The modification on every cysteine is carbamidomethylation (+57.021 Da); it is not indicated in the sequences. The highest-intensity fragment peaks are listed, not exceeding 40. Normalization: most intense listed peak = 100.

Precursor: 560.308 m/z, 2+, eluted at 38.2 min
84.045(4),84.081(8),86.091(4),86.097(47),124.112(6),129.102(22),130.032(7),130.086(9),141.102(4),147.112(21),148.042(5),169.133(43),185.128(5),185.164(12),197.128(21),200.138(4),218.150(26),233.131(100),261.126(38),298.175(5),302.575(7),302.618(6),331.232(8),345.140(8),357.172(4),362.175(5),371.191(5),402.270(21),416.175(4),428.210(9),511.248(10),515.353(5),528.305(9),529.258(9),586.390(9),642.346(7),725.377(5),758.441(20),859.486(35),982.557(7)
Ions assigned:
- 233.131: a2
- 86.097: imm L/I
- 261.126: b2
- 859.486: y9
- 218.150: y2
- 129.102: y1-H2O
- 197.128: b2-CH4SO
- 147.112: y1
- 402.270: y4
- 758.441: y8
- 586.390: y6
- 130.086: y1-NH3
- 528.305: prec-CH4SO 2+
- 331.232: y3
- 345.140: TGDA internal
- 84.081: imm K-NH3
- 515.353: y5
- 725.377: b8-CH4SO
- 298.175: b3-CH4SO
- 371.191: DAIA internal
- 362.175: b3
- 185.128: AI internal
- 200.138: y2-H2O
Match: M[Oxidation]LTGDAIAIAK
How sure: 0.50
Next best: M[Oxidation]LTGDALAIAK (0.50)
Mass alone cannot separate the I and L versions.
Observed mass: 1118.601 Da

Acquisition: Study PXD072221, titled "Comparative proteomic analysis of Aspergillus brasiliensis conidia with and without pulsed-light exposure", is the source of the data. The specimen is from Aspergillus brasiliensis CBS 101740. Sample conditions: strain: CBS 101740; material: conidia; treatment: untreated control; dose: 0 J/cm2. Proteins were proteolysed with trypsin. The instrument in this experiment was Q Exactive HF.